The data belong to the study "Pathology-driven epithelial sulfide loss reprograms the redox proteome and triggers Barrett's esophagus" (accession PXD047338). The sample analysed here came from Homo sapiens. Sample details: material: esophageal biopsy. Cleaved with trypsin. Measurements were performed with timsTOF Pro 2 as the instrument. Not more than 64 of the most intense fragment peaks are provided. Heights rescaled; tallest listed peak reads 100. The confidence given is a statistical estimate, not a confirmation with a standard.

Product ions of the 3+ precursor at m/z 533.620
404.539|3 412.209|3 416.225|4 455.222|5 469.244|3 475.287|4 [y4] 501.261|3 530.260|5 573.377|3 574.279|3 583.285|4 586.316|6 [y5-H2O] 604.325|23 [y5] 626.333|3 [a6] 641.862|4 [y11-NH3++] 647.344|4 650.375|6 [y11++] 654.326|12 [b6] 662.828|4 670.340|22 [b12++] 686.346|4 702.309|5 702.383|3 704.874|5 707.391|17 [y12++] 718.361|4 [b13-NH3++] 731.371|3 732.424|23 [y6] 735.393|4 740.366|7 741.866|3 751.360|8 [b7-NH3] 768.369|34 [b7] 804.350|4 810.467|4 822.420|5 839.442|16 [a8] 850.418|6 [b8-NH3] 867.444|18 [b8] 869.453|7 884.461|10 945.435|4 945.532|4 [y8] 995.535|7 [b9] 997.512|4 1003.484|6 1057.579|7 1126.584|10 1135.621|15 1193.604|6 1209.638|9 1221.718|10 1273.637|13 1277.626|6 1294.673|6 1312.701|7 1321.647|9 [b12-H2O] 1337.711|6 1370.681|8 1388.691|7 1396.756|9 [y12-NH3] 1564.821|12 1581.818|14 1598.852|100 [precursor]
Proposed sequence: GQNRPTNVKENTIK, almost certain
Elemental formula: C66H115N23O23; Cleavages seen: 8 of 13; Source protein: Protein LSM14 homolog B (LSM14B, Q9BX40); Location: 235-248